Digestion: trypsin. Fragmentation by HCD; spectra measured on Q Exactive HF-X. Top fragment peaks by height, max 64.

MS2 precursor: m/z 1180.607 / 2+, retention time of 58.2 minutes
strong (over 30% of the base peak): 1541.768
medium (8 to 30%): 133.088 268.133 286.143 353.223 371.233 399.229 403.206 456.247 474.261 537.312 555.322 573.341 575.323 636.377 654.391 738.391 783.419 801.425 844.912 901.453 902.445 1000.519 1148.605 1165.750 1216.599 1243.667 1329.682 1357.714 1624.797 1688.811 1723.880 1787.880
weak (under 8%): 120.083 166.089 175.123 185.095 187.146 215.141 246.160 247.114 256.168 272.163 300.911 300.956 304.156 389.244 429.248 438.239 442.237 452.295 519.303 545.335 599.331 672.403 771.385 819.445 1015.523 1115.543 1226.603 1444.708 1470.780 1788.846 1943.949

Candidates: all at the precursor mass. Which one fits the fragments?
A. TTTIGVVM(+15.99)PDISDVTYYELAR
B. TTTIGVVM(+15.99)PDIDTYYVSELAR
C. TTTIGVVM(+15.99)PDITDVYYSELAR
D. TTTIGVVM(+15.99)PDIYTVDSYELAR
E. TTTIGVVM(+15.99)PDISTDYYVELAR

Candidate C. A count of matched b and y ions gives 13 for A, 15 for B, 18 for C, 14 for D and 13 for E.

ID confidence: 99%
Labelled peaks: 175.123 (y1), 185.095 (b2-18), 187.146 (TI-28 internal), 215.141 (TI internal), 246.160 (y2), 247.114 (VM(+15.99) internal), 256.168 (GVV internal), 272.163 (TIG internal), 286.143 (b3-18), 304.156 (b3), 371.233 (TIGV internal), 399.229 (b4-18), 403.206 (GVVM(+15.99) internal), 456.247 (b5-18), 474.261 (b5), 545.335 (a6), 555.322 (b6-18), 573.341 (b6), 575.323 (y5), 654.391 (b7-18), 672.403 (b7), 738.391 (y6), 771.385 (y13^2+), 801.425 (b8-18), 819.445 (b8), 844.912 (y14^2+), 901.453 (y7), 1000.519 (y8), 1115.543 (y9), 1148.605 (p-64^2+), 1216.599 (y10), 1329.682 (y11), 1444.708 (y12), 1541.768 (y13), 1624.797 (y14-64), 1688.811 (y14), 1723.880 (y15-64), 1787.880 (y15), 1943.949 (y17)